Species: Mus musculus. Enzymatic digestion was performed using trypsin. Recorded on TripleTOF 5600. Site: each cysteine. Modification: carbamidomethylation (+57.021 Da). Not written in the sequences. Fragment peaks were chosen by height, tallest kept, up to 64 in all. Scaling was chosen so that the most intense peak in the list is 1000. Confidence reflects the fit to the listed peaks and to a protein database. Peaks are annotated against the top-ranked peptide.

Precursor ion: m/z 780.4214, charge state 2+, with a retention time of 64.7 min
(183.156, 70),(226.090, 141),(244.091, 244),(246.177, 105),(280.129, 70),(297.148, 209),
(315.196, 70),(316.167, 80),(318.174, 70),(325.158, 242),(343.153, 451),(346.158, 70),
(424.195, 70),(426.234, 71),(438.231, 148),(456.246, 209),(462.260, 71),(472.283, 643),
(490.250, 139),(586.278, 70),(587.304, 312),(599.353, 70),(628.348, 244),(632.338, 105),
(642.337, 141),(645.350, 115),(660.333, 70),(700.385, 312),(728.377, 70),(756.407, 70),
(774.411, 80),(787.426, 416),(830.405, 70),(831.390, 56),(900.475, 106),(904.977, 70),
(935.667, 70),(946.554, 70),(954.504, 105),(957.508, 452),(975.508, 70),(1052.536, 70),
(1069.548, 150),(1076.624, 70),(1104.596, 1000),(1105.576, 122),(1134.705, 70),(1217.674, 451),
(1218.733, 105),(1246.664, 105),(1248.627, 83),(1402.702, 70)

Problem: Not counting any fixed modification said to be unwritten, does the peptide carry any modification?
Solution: No.

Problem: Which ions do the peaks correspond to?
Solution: y2 +VK at 246.177, y4 +PE at 472.283, y5 +D at 587.304, y6 +L at 700.385, y7 +S at 787.426, y9 +GI at 957.508, y10 +F at 1104.596, y11 +I at 1217.674, b2 +EN at 244.091, b4 +VI at 456.246, b6 +FG at 660.333, b4-H2O at 438.231, b5-NH3 at 586.278, b6-H2O at 642.337, b7-NH3 at 756.407, a6 at 632.338

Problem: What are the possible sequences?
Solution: {"ENVIFGISLDPEVK": "almost certain"}

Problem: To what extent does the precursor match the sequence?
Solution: Since the calculated m/z is 780.4194, the error works out to +2.5 ppm.